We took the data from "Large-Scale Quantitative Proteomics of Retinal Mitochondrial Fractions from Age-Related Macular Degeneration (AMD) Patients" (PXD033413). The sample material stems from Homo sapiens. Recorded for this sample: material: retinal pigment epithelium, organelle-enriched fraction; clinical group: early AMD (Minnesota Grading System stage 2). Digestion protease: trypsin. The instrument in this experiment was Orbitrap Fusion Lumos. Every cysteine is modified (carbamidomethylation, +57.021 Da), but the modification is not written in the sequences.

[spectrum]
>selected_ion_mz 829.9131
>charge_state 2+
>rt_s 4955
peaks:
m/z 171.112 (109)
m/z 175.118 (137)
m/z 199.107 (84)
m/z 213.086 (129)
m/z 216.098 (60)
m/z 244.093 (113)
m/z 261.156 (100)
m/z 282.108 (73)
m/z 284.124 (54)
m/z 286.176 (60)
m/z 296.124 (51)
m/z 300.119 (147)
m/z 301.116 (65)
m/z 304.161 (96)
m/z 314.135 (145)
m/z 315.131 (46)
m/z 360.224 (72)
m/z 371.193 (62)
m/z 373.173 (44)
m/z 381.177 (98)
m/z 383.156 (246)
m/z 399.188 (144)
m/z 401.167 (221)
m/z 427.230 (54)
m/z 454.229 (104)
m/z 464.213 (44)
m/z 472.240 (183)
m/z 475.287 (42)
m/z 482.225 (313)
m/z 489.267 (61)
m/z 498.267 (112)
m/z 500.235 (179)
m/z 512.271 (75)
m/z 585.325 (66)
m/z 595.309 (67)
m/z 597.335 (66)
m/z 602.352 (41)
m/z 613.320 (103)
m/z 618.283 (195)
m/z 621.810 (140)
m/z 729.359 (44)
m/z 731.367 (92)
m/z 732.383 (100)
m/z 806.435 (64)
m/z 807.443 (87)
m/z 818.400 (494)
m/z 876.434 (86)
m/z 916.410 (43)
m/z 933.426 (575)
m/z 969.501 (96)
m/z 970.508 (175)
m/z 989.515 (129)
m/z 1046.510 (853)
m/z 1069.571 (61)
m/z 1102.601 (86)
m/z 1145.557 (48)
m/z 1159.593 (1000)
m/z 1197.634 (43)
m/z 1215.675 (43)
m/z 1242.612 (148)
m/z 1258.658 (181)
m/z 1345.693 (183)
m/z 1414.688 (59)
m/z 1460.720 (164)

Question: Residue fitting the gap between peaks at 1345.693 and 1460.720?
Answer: Between the peaks lies a gap of 115.027, matching aspartate (D), for which the residue mass is 115.027.

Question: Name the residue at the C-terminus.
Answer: Arginine [R].

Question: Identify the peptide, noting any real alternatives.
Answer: TPDSVIIDSLGQEER (prob. 99%)

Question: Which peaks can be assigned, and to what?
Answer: y1 = 175.118, y2 = 304.161, y5 = 618.283, y6 = 731.367, y7 = 818.400, y8 = 933.426, y9 = 1046.510, y10 = 1159.593, y11 = 1258.658, y12 = 1345.693, y13 = 1460.720, b2 = 199.107, b3 = 314.135, b4 = 401.167, b5 = 500.235, b6 = 613.320, b3-H2O = 296.124, b4-H2O = 383.156, b5-H2O = 482.225, b6-H2O = 595.309, a2 = 171.112, a4 = 373.173, a5 = 472.240, a6 = 585.325, int PD = 213.086, int PDS-H2O = 282.108, int PDS = 300.119, int GQE = 315.131, int PDSV = 399.188, int PDSVI = 512.271

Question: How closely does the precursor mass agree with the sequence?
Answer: theoretical_mz=829.9152; error=-2.6 ppm.

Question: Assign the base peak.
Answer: At m/z 1159.593 the ion is y10, which denotes the last 10 residues (IIDSLGQEER), charge 1+.